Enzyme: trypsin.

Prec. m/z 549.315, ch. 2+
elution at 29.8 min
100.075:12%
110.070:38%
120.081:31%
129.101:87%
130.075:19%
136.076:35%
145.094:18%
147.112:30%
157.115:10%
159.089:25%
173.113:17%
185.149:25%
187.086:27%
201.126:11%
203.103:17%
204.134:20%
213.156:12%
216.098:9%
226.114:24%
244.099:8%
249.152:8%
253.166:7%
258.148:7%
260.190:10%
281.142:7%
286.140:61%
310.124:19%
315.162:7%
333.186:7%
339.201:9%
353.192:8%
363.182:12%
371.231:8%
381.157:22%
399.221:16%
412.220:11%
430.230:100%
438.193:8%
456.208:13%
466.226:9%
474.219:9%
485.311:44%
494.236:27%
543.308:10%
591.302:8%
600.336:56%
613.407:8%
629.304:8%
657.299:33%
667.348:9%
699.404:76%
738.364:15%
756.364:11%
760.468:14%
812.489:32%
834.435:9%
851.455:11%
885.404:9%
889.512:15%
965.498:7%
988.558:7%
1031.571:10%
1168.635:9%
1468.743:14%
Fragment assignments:
ion	m/z
y1	147.112
y2	204.134
y4	430.230
y5	543.308
y6	600.336
y7	699.404
y8	812.489
b3	286.140
b4	399.221
y1-H2O	129.101
y4-H2O	412.220
a3	258.148
a4	371.231
Ranked matches:
  ADVIVGLPEGK (confident)
Modified residues: none | Calculated mass: 1096.6128 Da | Backbone bonds with an ion: 7 of 10 | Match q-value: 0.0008 | Measured neutral mass: 1096.615 Da | Order not shown by the fragments: A1-V3, P8-E9